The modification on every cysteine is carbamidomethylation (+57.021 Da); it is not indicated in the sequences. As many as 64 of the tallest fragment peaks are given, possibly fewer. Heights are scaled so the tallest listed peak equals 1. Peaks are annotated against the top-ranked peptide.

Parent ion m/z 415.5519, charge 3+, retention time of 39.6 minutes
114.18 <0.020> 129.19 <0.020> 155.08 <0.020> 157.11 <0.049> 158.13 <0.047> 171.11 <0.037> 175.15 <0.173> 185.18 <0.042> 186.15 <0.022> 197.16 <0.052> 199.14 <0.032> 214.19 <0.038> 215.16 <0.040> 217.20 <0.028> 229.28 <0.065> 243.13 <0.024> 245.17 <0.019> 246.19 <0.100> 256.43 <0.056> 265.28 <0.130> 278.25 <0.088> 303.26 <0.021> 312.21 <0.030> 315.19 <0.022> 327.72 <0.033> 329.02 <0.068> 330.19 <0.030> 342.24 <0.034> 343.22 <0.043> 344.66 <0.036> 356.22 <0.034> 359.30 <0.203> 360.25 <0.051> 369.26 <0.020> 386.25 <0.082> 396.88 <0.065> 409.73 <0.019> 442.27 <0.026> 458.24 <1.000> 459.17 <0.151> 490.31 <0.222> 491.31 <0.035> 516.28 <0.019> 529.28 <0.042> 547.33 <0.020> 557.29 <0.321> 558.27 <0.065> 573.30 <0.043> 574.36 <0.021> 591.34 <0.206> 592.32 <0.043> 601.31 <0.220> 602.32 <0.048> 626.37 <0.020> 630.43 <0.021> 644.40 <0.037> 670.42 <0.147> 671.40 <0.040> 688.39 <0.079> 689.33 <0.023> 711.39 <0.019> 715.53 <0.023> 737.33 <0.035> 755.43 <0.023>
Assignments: y1 (175.15), y2 (246.19), y3 (359.30), y4 (490.31), y5 (591.34), y6 (688.39), b2 (214.19), b3 (343.22), b4 (458.24), b5 (557.29), b6²⁺ (327.72), b7 (755.43), y1-H2O (157.11), y3-NH3 (342.24), y6-H2O (670.42), b2-NH3 (197.16), a3 (315.19), y3 13C (360.25), b4 13C (459.17), b5 13C (558.27), y5 13C (592.32), y6 13C (689.33)
Peptide call: GREDVPTMLAR
Est. probability: 0.99
Mods: none; Chemical formula: C51H89N17O17S; Monoisotopic mass: 1243.6343 Da; Error: -0.3 ppm; Intensity explained: 64%; Source protein: DNA starvation/stationary phase protection protein (N4G62_00240, A0ABU5LKJ4); Protein positions: 120-130; Order taken from the database: G1-R2

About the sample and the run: The study's record names Rhizobium sp. Leaf68 and Sphingomonas sp. Leaf257. Proteins were proteolysed with trypsin. These are HCD spectra acquired on Orbitrap Fusion. Expect fragment mass errors of up to 0.5 m/z.